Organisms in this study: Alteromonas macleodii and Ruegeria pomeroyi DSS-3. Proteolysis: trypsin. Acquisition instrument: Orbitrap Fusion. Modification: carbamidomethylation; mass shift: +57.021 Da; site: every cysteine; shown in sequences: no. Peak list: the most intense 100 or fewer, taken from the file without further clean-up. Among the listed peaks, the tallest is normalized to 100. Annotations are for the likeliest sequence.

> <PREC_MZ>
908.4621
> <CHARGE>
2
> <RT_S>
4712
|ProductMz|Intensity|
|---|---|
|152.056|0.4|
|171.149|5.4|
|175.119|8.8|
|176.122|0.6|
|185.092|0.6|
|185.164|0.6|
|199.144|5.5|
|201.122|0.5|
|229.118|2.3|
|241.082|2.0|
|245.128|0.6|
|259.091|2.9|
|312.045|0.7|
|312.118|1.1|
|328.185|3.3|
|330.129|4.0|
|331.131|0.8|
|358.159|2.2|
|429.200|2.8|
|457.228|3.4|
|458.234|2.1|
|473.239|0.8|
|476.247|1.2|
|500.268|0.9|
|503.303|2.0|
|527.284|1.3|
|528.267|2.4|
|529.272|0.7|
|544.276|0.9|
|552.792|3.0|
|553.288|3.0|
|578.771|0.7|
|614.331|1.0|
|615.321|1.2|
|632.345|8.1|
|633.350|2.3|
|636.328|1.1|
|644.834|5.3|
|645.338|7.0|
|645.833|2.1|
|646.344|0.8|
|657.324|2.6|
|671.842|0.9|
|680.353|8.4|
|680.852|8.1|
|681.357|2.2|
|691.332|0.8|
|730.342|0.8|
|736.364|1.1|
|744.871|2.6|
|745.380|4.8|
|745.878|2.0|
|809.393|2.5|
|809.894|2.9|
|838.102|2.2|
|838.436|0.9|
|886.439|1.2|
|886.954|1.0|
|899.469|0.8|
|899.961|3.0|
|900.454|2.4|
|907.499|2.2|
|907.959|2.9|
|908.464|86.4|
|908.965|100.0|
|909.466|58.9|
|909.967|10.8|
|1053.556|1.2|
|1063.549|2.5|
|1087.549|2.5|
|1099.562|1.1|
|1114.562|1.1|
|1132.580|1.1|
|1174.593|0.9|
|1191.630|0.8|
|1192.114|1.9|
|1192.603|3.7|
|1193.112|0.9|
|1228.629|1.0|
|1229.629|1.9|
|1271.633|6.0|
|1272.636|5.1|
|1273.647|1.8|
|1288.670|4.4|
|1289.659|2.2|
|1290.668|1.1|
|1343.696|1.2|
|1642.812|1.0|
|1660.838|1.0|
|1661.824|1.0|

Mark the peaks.
y1+ +R (175.119), y4+ +ATR (503.303), y5+ +E (632.345), y9++ (552.792), y11+ +PS (1288.670), y11++ (644.834), y12++ +A (680.353), y13++ +E (744.871), b2+ +VV (199.144), b3+ +E (328.185), b4+ +E (457.228), b5+ +A (528.267), y5-H2O+ (614.331), y5-NH3+ (615.321), y6-NH3+ (730.342), y9-NH3+ (1087.549), y9-NH3++ (544.276), y10-NH3+ (1174.593), y11-NH3+ (1271.633), y12-NH3++ (671.842), y13-NH3++ (736.364), a2+ (171.149), a5+ (500.268), precursor++ (908.464), PS internal (185.092), VE-CO internal (201.122), VE internal (229.118), EE-H2O internal (241.082), PF internal (245.128), EE internal (259.091), EEA-H2O internal (312.118), EEA internal (330.129), VEE internal (358.159), VEEA internal (429.200), EATR internal (458.234), PFLD internal (473.239), PSPFLD internal (657.324), y1+ 13C (176.122), EEA internal 13C (331.131), b5+ 13C (529.272), y5+ 13C (633.350), y11++ 13C (645.338), y12++ 13C (680.852), y12++ 13C2 (681.357), precursor++ 13C (908.965), precursor++ 13C2 (909.466), precursor++ 13C3 (909.967), y11-NH3+ 13C (1272.636), y11-NH3+ 13C2 (1273.647)

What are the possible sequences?
VVEEAPSPFLDEATRR
ID confidence: 0.99
Next best: -